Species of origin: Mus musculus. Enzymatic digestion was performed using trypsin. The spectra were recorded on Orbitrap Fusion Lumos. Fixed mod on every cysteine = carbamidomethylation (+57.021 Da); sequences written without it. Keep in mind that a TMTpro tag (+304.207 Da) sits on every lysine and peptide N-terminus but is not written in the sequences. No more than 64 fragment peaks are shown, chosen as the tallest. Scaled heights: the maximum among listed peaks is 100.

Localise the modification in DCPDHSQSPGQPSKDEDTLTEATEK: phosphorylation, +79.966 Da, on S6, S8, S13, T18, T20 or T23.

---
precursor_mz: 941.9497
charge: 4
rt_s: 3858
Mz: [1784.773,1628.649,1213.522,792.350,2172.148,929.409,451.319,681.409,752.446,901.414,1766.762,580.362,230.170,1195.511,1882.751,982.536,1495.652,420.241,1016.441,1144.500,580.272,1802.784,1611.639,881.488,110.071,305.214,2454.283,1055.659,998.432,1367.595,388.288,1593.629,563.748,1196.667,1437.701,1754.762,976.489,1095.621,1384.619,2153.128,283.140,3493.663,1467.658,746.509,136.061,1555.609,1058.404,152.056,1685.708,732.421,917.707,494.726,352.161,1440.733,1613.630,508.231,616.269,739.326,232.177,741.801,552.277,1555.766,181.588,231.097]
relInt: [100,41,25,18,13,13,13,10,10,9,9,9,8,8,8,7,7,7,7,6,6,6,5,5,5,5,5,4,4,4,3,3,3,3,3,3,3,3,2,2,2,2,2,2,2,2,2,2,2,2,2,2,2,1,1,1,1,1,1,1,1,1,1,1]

Modified at S8: DCPDHSQS(ph)PGQPSKDEDTLTEATEK. Supporting ion data: b6 at 1016.441 and b7 at 1144.500. Fit: S8, not S6. For b11 at 1593.629, y14 at 2172.148 and y17 at 2454.283, S8 gives a match and placement on S13 gives none. S8, not T18, is consistent with b11 at 1593.629, y14 at 2172.148 and y17 at 2454.283.

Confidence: 99%
Explained peaks: y1 +K at 451.32; y2 +E at 580.36; y3 +T at 681.41; y4 +A at 752.45; y5 +E at 881.49; y6 +T at 982.54; y7 +L at 1095.62; y8 +T at 1196.67; y10 +ED at 1440.73; y11 +D at 1555.77; y14 +PSK at 2172.15; y17 +PGQ at 2454.28; b1 +D at 420.24; b2 +C at 580.27; b4 +PD at 792.35; b5 +H at 929.41; b6 +S at 1016.44; b7 +Q at 1144.50; b11 at 1593.63; b6-H2O at 998.43; b7-H2O 2+ at 563.75; b8-H3PO4 at 1213.52; b10-H3PO4 at 1367.60; b11-H3PO4 at 1495.65; a2 at 552.28; a5 at 901.41; internal TE at 231.10; internal PGQ at 283.14; internal PSKD at 732.42; internal PSKDED at 976.49; immonium H at 110.07; tag ion at 305.21